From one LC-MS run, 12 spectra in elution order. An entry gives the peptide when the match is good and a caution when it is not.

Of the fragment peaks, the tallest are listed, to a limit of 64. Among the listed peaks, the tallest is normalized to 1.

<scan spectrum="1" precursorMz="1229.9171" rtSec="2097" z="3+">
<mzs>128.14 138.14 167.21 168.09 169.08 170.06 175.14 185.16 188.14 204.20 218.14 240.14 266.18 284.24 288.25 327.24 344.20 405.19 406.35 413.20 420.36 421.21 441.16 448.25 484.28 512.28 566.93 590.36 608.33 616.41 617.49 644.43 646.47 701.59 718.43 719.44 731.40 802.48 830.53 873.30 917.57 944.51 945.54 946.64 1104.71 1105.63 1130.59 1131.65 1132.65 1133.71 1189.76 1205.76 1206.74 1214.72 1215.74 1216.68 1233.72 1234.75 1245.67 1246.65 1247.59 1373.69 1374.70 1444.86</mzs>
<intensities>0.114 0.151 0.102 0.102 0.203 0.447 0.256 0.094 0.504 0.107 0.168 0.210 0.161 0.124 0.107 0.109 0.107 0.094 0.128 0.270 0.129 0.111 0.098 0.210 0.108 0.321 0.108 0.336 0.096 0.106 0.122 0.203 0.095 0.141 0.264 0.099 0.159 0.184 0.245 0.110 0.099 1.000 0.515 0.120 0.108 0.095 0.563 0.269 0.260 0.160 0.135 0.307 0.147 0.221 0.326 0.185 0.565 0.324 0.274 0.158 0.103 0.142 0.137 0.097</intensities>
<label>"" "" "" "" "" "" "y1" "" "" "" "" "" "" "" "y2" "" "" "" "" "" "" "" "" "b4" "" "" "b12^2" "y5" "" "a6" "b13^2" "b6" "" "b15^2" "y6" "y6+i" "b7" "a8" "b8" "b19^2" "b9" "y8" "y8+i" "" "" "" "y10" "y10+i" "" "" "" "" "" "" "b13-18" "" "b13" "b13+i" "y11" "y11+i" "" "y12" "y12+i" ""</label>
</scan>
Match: RAGYPVSVSSGATPAASNAPSVESAQN(deam)GEPEQGNMLR
Confidence: very likely
Not ruled out: nothing close
Molecular formula: C152H243N47O58S
Theoretical neutral mass: 3686.7231 Da
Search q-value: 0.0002
Protein match: Probable L,D-transpeptidase YnhG (ynhG, P76193)
Residues: 295-331
Neutral mass: 3686.729 Da

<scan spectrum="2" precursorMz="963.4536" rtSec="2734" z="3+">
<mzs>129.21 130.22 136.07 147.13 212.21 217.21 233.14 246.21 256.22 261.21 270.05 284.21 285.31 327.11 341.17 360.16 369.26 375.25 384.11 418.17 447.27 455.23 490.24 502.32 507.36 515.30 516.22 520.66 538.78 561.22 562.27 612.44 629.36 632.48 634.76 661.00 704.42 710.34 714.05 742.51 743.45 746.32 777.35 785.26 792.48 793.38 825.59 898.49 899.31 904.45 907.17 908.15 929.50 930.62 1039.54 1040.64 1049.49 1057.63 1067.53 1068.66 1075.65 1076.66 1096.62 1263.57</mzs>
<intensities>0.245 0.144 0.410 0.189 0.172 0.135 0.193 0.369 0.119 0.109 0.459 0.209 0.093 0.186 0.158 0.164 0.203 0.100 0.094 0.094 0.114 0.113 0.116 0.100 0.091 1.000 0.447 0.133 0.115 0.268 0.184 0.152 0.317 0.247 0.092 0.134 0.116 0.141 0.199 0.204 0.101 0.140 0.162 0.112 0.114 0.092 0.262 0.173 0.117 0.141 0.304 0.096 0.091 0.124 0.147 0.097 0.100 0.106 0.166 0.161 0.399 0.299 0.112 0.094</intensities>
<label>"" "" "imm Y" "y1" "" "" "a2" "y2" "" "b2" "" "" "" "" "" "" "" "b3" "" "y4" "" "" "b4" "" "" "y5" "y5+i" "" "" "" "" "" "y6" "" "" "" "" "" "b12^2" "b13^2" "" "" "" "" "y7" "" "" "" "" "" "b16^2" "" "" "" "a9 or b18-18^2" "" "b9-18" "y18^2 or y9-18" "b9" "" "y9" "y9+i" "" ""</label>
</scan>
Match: YPNDQVGRHPFDGITDPWYNPGDVK isolated at M+1
Confidence: very likely
Not ruled out: nothing close
Molecular formula: C131H183N35O40
Theoretical neutral mass: 2886.3362 Da
Protein match: Hydrogenase-1 large chain (hyaB, P0ACD8)
Residues: 356-380
Neutral mass: 2887.339 Da (M+1 peak)

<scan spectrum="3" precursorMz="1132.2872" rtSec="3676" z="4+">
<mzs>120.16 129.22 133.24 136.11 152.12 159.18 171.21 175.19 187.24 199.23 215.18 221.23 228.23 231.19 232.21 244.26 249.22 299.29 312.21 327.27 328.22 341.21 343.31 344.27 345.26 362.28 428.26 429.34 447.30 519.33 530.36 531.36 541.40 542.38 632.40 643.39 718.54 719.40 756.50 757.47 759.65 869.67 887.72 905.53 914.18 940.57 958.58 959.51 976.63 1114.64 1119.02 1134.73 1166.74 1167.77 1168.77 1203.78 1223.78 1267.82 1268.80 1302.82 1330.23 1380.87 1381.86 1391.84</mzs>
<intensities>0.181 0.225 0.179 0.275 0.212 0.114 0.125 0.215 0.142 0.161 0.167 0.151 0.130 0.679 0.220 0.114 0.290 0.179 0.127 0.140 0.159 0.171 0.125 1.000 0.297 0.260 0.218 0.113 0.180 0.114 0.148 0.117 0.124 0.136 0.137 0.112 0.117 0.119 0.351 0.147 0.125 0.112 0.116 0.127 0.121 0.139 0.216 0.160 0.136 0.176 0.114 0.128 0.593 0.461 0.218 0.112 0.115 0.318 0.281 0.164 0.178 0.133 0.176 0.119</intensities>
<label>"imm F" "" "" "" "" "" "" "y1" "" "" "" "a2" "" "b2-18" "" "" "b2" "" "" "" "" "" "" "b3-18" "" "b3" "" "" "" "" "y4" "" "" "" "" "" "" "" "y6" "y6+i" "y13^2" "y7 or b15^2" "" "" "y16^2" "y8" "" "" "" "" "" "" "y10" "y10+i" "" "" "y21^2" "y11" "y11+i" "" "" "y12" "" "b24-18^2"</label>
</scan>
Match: FTLLPTC(cam)C(cam)LGNC(cam)DKGPNMM(ox)IDEDTHAHLTPEAIPELLER isolated at M+1
Confidence: toss-up
Not ruled out: FTLLPTC(cam)C(cam)LGNC(cam)DKGPNM(ox)MIDEDTHAHLTPEAIPELLER isolated at M+1, long shot
Neutral mass: 4525.120 Da (M+1 peak)

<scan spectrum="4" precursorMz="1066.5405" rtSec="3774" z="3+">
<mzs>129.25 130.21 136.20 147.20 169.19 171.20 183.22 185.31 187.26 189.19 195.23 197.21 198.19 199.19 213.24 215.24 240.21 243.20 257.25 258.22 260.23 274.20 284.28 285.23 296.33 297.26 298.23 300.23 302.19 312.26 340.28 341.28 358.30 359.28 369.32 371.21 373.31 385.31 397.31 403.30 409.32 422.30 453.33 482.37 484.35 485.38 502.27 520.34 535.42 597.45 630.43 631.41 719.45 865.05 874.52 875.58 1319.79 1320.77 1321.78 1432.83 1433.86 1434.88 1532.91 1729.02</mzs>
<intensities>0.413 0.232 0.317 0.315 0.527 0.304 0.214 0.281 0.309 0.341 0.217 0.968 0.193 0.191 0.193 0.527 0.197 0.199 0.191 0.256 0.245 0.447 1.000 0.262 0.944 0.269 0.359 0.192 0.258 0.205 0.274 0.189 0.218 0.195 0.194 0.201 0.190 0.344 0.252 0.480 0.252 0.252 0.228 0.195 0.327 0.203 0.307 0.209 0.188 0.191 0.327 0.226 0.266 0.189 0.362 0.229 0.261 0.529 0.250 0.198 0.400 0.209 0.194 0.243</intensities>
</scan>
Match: no confident match
Neutral mass: 3196.600 Da

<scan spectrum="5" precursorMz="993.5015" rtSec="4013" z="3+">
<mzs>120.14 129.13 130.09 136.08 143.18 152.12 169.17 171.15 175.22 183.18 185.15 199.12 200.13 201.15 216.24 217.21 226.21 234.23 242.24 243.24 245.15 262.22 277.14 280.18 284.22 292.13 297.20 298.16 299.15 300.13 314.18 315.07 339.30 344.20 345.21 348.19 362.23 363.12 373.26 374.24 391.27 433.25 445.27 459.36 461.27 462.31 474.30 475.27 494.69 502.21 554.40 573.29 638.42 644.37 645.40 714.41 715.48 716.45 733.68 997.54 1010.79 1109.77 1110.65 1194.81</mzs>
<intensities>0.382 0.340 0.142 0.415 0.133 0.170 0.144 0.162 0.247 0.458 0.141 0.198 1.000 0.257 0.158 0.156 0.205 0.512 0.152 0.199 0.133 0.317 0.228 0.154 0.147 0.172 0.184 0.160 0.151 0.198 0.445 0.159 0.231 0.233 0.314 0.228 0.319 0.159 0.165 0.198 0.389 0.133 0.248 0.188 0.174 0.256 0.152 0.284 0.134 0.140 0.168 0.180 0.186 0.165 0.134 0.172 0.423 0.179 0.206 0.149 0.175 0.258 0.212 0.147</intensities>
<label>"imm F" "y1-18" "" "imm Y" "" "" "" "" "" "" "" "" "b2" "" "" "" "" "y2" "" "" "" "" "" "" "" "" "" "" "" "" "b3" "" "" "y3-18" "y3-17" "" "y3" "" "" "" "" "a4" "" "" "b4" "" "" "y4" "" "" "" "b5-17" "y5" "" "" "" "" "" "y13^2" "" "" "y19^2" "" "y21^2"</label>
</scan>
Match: AQNFEAVAQYQFDFGLRPSVAYLQSK isolated at M+1
Confidence: long shot
Not ruled out: nothing close
Neutral mass: 2977.483 Da (M+1 peak)

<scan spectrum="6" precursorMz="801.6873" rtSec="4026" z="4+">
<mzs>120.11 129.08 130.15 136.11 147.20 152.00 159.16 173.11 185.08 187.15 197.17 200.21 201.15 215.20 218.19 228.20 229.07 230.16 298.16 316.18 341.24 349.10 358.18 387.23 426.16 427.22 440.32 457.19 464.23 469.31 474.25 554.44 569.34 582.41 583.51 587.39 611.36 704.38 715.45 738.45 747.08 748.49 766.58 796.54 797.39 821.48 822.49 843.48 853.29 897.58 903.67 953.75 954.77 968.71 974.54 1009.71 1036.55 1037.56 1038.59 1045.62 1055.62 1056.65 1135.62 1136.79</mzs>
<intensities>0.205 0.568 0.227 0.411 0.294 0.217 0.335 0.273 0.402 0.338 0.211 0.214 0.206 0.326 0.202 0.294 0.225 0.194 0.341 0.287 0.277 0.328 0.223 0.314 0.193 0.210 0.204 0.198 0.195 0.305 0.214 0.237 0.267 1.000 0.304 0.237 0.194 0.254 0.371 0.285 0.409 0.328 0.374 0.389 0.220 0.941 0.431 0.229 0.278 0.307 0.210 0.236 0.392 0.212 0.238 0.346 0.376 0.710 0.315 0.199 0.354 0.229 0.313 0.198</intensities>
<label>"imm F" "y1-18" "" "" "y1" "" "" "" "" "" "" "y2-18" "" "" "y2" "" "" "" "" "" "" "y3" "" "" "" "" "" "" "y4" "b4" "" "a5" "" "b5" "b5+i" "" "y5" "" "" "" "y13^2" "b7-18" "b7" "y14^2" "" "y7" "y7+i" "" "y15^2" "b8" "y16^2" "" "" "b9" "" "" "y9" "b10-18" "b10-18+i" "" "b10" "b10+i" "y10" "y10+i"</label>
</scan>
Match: KLNLIPSMASIQTTLVNNEVSKPLFDMAK isolated at M+1
Confidence: very likely
Not ruled out: nothing close
Molecular formula: C142H240N36O43S2
Theoretical neutral mass: 3201.7141 Da
Protein match: Protein YdgA (ydgA, P77804)
Residues: 108-136
Neutral mass: 3202.720 Da (M+1 peak)

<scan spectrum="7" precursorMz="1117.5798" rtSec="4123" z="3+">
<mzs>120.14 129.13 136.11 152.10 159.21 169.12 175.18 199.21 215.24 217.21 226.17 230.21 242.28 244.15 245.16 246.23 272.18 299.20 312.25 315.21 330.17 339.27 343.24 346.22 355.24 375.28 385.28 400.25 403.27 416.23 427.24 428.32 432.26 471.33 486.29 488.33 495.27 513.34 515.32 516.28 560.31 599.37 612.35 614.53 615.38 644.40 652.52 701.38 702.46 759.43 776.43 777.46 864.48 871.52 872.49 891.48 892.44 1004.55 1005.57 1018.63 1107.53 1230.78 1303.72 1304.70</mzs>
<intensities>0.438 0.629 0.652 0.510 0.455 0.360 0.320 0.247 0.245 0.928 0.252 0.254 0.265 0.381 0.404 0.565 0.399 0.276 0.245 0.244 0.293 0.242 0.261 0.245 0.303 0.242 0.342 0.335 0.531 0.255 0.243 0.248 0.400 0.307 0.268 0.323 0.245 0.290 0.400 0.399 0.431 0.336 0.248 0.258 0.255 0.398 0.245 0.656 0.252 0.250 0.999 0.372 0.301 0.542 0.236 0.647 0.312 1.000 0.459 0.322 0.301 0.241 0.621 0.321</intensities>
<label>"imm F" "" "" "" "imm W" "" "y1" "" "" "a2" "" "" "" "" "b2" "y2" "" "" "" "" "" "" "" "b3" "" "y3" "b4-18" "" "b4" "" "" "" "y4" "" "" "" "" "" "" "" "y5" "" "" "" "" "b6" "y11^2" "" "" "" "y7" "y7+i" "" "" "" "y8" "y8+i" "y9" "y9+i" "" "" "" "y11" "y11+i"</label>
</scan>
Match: MITGIQITKAANDDLLNSFWLLDSEKGEAR isolated at M+1
Confidence: very likely
Not ruled out: nothing close
Molecular formula: C147H237N39O48S
Theoretical neutral mass: 3348.7024 Da
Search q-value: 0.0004
Protein match: Autonomous glycyl radical cofactor (grcA, P68067)
Residues: 1-30
Neutral mass: 3349.718 Da (M+1 peak)

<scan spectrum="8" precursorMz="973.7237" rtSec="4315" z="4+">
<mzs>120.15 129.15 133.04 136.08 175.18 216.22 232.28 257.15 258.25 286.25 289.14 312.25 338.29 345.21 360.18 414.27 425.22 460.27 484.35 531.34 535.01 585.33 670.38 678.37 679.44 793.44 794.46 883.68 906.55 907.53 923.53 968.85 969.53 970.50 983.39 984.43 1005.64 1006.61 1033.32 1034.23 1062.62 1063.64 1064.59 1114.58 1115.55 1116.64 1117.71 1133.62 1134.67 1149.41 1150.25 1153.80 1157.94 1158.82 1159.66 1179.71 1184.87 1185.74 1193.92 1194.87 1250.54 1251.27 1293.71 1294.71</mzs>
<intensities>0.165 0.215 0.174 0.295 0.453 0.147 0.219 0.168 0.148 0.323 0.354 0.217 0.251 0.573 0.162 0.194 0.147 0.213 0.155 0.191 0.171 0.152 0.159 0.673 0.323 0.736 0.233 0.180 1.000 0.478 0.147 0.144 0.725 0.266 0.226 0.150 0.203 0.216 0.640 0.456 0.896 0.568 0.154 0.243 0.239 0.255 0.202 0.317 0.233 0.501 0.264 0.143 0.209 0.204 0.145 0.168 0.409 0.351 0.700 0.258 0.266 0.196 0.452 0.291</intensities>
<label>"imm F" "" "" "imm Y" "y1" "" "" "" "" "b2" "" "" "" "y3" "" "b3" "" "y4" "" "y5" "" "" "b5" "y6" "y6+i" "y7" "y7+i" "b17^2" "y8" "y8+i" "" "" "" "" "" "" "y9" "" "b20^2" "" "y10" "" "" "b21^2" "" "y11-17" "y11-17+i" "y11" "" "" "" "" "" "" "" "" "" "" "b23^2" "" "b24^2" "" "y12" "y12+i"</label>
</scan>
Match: VWQQQGGKAPAMMAGHSLGEYSALVC(cam)AGVIDFADAVR isolated at M+1
Confidence: toss-up
Not ruled out: VWQQQ(deam)GGKAPAMMAGHSLGEYSALVC(cam)AGVIDFADAVR, long shot; VWQQ(deam)QGGKAPAMMAGHSLGEYSALVC(cam)AGVIDFADAVR, long shot
Neutral mass: 3890.866 Da (M+1 peak)

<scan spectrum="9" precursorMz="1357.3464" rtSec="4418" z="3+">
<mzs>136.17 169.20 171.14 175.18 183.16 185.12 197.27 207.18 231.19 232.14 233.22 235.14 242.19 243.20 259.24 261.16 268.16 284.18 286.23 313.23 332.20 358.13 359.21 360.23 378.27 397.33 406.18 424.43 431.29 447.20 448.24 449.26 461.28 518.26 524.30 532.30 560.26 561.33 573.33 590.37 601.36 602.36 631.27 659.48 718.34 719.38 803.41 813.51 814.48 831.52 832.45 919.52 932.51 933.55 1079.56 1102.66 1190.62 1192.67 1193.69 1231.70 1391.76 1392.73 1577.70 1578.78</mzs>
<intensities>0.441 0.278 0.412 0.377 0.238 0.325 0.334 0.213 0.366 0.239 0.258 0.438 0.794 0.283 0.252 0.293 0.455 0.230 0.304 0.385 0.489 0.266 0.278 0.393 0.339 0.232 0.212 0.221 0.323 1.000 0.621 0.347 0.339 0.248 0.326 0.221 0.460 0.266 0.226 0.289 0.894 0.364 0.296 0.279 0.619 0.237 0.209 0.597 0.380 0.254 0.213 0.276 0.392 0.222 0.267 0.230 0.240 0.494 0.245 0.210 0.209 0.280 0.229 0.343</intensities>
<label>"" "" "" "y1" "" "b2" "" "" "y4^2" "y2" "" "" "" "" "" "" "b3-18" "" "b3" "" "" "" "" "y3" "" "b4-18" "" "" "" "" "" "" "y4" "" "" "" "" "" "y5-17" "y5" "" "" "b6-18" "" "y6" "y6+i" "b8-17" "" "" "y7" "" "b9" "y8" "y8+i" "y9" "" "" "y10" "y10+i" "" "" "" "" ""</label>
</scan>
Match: LATEFSGNVPVLNAGDGSNQHPTQTLLDLFTIQETQGR isolated at M+1
Confidence: toss-up
Not ruled out: LATEFSGNVPVLN(deam)AGDGSNQHPTQTLLDLFTIQETQGR, long shot; LATEFSGNVPVLNAGDGSN(deam)QHPTQTLLDLFTIQETQGR, long shot
Neutral mass: 4069.017 Da (M+1 peak)

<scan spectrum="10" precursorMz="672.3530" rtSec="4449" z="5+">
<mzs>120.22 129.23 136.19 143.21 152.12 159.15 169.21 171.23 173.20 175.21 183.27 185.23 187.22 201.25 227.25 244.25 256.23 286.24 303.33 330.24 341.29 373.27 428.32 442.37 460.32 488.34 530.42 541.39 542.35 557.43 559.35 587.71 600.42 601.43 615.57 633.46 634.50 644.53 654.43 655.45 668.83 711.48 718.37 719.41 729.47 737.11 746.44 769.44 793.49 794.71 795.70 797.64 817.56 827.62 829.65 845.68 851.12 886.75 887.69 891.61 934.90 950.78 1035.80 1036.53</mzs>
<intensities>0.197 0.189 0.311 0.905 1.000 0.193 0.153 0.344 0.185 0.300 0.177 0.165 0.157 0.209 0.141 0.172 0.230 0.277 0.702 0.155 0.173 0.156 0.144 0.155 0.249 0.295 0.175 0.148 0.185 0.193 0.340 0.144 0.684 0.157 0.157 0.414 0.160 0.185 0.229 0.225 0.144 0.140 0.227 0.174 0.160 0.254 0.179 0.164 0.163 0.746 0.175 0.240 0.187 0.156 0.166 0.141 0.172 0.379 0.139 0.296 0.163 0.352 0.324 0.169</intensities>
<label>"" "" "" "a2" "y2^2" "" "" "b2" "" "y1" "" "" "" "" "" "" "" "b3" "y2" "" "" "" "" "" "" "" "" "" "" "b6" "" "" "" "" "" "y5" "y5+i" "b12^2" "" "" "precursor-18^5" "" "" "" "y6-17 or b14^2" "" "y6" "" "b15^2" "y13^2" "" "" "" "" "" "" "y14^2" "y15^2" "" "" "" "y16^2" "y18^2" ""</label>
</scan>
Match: GLDASIEHDIVHGLQALPSRIEQMLSQDKR isolated at M+1
Confidence: likely
Not ruled out: GLDASIEHDIVHGLQ(deam)ALPSRIEQMLSQDKR, long shot
Neutral mass: 3356.729 Da (M+1 peak)

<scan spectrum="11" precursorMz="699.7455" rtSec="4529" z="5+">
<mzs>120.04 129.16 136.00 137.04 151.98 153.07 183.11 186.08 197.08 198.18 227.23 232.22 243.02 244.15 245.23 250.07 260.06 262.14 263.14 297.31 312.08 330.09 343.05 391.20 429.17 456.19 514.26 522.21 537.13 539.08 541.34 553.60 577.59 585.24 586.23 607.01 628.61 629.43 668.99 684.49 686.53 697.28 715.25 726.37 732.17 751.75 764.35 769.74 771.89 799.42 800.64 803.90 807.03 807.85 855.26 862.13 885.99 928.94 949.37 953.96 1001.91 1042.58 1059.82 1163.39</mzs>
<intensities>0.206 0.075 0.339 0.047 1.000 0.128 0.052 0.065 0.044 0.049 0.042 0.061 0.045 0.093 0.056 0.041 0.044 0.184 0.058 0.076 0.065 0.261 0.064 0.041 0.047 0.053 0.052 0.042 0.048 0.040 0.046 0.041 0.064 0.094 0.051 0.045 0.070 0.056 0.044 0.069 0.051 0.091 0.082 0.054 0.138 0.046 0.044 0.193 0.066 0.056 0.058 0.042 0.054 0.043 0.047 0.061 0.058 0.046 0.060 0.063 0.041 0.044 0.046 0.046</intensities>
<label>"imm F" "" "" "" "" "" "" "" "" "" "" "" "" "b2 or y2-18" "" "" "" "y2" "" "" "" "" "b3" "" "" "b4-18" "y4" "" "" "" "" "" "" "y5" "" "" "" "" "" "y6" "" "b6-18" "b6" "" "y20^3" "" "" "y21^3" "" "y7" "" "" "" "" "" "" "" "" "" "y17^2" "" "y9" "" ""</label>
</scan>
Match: ENVMQLFNVLLGDNHGLDIDTLDKDVAHDSR isolated at M+1
Confidence: toss-up
Not ruled out: ENVMQLFN(deam)VLLGDNHGLDIDTLDKDVAHDSR, long shot; ENVMQLFNVLLGDN(deam)HGLDIDTLDKDVAHDSR, long shot
Neutral mass: 3493.691 Da (M+1 peak)

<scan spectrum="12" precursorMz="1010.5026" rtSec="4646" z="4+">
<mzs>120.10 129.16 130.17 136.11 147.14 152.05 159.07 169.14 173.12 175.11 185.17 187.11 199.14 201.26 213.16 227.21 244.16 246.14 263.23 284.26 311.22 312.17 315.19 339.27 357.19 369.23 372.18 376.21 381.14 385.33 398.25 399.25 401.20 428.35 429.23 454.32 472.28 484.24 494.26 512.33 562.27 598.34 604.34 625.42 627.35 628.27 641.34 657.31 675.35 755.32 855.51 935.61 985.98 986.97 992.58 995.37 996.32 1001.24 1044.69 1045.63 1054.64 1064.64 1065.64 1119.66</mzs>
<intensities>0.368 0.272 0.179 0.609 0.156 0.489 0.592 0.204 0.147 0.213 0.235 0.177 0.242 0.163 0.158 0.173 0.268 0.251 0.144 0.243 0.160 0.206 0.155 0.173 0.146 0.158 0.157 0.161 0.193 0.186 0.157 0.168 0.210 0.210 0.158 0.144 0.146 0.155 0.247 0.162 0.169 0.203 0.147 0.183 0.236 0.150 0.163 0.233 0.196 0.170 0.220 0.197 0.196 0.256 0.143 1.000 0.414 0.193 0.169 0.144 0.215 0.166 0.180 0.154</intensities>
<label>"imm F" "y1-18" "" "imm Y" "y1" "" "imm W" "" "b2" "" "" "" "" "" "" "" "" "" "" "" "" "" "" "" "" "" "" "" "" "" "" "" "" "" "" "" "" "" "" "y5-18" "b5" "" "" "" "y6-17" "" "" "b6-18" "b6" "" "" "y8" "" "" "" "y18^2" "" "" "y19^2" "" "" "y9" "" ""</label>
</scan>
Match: TAEM(ox)LLGEQENVGWIDFVPGENAETLIEKYNAQLAK isolated at M+2
Confidence: toss-up
Not ruled out: TAEM(ox)LLGEQEN(deam)VGWIDFVPGENAETLIEKYNAQLAK isolated at M+1, long shot; TAEM(ox)LLGEQENVGWIDFVPGEN(deam)AETLIEKYNAQLAK isolated at M+1, long shot
Neutral mass: 4037.981 Da (M+2 peak)

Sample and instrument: The sample under study is from Escherichia coli. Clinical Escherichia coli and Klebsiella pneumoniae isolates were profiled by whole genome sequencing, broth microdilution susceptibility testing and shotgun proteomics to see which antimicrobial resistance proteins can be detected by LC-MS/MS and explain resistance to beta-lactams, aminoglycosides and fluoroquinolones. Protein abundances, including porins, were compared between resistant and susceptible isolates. Conditions of this sample: material: cell pellet; medium: Mueller-Hinton II broth; time: overnight culture. Proteolysis: trypsin. Peptides were fragmented with HCD and the spectra were recorded on Orbitrap Fusion Lumos. Low-resolution MS/MS; allow 0.5 m/z on fragment masses.